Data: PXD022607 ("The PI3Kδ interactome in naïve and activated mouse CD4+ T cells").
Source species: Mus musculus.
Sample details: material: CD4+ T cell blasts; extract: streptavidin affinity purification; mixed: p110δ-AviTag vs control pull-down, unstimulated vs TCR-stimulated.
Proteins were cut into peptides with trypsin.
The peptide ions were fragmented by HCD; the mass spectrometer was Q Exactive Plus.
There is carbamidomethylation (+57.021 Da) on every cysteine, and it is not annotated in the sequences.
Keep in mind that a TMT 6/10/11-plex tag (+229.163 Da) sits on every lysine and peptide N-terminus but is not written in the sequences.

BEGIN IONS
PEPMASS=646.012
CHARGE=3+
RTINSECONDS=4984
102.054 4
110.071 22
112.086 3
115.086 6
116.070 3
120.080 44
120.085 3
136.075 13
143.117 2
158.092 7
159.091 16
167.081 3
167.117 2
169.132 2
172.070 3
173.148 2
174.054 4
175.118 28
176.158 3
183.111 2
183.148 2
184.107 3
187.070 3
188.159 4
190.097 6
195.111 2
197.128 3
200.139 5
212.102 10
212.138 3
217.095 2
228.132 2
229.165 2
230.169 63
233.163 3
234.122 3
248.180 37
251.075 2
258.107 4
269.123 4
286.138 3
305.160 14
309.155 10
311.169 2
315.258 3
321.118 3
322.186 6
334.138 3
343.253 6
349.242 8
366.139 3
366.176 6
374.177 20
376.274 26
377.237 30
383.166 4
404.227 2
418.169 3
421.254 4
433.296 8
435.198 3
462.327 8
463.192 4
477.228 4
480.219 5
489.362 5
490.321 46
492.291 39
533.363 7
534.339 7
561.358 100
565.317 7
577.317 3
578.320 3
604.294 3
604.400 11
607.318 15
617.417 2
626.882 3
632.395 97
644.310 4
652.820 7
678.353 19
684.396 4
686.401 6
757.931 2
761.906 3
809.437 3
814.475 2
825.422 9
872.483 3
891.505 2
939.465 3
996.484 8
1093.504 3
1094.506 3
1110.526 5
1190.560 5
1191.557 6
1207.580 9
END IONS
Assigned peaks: {"imm. R-NH3": 112.086, "imm. F": 120.080, "y1-NH3": 158.092, "int(PP-CO)": 167.117, "int(NG)": 172.070, "y1": 175.118, "int(PN-CO)": 184.107, "int(AD)": 187.070, "int(PP)": 195.111, "int(PN)": 212.102, "tag ion": 230.169, "int(ADA)": 258.107, "int(PNG)": 269.123, "int(DAV)": 286.138, "y2-NH3": 305.160, "int(PPN)": 309.155, "y2": 322.186, "int(FAD)": 334.138, "a1": 349.242, "int(PPNG)": 366.176, "b1": 377.237, "int(PNGN)": 383.166, "y3-NH3": 404.227, "y3": 421.254, "a2": 462.327, "int(PPNGN)": 480.219, "b2": 490.321, "y4": 492.291, "a3": 533.363, "b3": 561.358, "y11²⁺": 604.294, "a4": 604.400, "y5": 607.318, "b4": 632.395, "y12-NH3²⁺": 644.310, "y12²⁺": 652.820, "y6": 678.353, "y7": 825.422, "y8": 939.465, "y9": 996.484, "y10-NH3": 1093.504, "y10-NH3 isotope": 1094.506, "y10": 1110.526, "y11-NH3": 1190.560, "y11-NH3 isotope": 1191.557, "y11": 1207.580}
Match: FLAAPPNGNFADAVFR
Reliability: confident, 99%
Competing matches: nothing close
PTMs: only the fixed ones
Molecular formula: C88[13C]4H135N22[15N]O23
Matched intensity: 69%
Cleavages seen: 15 of 15
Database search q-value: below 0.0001
Taxon: Mus musculus
Precursor neutral mass: 1935.014 Da
Stretches of unproven order: none